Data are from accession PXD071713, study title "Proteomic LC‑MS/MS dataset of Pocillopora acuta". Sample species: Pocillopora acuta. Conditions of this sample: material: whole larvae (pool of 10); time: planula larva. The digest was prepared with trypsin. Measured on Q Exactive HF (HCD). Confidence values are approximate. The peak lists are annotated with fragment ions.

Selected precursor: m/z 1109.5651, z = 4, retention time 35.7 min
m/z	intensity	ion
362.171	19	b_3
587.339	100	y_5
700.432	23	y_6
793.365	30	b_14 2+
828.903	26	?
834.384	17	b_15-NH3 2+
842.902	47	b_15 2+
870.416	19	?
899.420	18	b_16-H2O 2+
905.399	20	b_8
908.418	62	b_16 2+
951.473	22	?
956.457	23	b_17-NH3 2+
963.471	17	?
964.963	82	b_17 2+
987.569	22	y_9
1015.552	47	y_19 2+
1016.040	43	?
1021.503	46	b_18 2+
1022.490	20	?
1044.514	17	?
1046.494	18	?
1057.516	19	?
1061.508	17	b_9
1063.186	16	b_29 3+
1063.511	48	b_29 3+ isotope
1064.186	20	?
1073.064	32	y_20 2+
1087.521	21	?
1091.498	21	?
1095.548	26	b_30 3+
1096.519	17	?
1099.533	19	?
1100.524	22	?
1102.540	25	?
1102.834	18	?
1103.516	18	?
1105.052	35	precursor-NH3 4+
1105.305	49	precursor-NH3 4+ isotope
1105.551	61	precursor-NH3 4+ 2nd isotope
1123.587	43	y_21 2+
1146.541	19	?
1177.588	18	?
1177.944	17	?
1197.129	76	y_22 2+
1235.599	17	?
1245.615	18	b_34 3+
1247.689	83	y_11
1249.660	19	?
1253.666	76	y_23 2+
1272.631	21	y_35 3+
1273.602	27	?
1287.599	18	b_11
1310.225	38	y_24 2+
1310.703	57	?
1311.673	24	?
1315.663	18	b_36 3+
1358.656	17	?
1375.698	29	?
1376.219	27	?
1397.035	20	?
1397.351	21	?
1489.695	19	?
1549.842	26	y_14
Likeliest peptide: VFDEKNGDRPESPNVMIIFTDGGTHKSSKPYSTVLPTLEK isolated at M+1 (99%)
Modified residues: none | Formula: C196H309N51O64S | Calculated monoisotopic mass: 4433.2213 Da | Intensity explained: 64% | Backbone bonds with an ion: 20 of 39 | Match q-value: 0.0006 | Source protein: VWFA domain-containing protein (PMEA_00009234, A0AAU9WQ06) | Observed mass: 4434.231 Da (M+1 peak) | Order not fixed by the main ion series: V1-D3, E4-K5, N6-D8, P10-E11, S12-N14, G22-K26, S27-K29, S32-V34, T37-K40